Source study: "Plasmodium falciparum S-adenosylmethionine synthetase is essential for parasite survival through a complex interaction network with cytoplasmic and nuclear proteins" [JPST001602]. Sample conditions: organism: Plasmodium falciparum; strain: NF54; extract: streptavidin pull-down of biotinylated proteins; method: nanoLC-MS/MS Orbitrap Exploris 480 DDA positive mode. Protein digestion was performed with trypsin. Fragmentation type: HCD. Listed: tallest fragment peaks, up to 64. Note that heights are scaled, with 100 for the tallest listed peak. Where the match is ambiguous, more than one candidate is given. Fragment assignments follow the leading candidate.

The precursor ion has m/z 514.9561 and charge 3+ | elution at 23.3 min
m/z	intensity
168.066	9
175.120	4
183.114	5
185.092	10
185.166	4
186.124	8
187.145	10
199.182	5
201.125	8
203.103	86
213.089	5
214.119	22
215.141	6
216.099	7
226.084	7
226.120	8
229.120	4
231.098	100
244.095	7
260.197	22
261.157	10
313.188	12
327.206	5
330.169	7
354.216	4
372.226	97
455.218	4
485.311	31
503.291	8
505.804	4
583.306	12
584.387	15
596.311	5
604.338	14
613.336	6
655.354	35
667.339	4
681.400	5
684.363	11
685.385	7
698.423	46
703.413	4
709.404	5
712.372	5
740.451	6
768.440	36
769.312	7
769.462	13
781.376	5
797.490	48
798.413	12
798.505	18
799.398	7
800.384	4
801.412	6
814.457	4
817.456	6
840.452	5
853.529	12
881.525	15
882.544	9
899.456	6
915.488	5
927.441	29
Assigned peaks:
ion	m/z
y2 +NK	261.157
y4 +LE	503.291
y5 +T	604.338
y6 +V	703.413
y7 +N	817.456
b5	613.336
b7 +IN	840.452
y6-H2O	685.385
b5-NH3	596.311
b6-NH3	709.404
Candidate sequences:
1) KLNEQINVTLENK (prob. 90%)
Mods: none
Elemental formula: C66H115N19O23
Precursor mass error: +3.3 ppm
Explained intensity: 7%
Cleavages seen: 6 of 12
Observed mass: 1541.846 Da